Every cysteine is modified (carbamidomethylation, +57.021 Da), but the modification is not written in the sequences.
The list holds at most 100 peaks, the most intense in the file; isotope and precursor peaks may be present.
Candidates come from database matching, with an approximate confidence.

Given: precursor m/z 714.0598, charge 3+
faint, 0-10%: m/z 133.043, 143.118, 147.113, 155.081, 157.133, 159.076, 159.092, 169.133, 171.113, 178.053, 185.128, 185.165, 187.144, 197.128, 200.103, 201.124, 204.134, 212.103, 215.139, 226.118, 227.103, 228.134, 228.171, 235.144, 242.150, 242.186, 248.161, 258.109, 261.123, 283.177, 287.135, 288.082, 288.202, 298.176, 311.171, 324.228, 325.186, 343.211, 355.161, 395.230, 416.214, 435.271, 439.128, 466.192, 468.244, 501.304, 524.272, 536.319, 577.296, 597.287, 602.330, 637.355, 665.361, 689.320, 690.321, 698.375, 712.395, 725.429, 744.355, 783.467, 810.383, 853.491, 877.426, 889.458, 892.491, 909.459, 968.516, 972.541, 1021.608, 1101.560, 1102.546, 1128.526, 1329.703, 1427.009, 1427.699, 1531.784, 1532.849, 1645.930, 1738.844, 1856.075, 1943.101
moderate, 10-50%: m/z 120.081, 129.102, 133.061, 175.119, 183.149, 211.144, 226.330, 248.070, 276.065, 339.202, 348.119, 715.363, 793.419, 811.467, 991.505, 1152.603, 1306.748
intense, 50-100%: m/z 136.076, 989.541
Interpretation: LKTSAPGGVPLQPQELEFTK, probability 90%
PTMs: none; Theoretical neutral mass: 2139.1576 Da; Mass error: +0.0 ppm; Explained intensity: 18%; Cleavages seen: 11 of 19; Precursor neutral mass: 2139.158 Da
Fragment ions: 147.113 y1; 248.161 y2; 395.230 y3; 524.272 y4; 637.355 y5; 991.505 y8; 1329.703 y11; 665.361 y11(2+); 242.186 b2; 501.304 b5; 712.395 b8; 811.467 b9; 1021.608 b11; 129.102 y1-H2O; 877.426 y7-NH3; 1101.560 y9-H2O; 1102.546 y9-NH3; 242.150 b5-H2O(2+); 783.467 a9; 120.081 F immonium
Looks chimeric with: DCYPVQETFIR, charge 2, m/z 714.34; its peaks: 175.119 y1; 276.065 b2; 288.202 y2; 435.271 y3; 439.128 b3; 536.319 y4; 793.419 y6; 892.491 y7; 989.541 y8; 1152.603 y9

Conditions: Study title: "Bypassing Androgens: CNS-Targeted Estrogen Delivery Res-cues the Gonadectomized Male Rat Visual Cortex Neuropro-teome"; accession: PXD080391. organism=Rattus norvegicus. Sample conditions: strain: Brown Norway; material: visual cortex; treatment: orchiectomy. The protease used was trypsin. Mass spectrometer used: Orbitrap Exploris 480.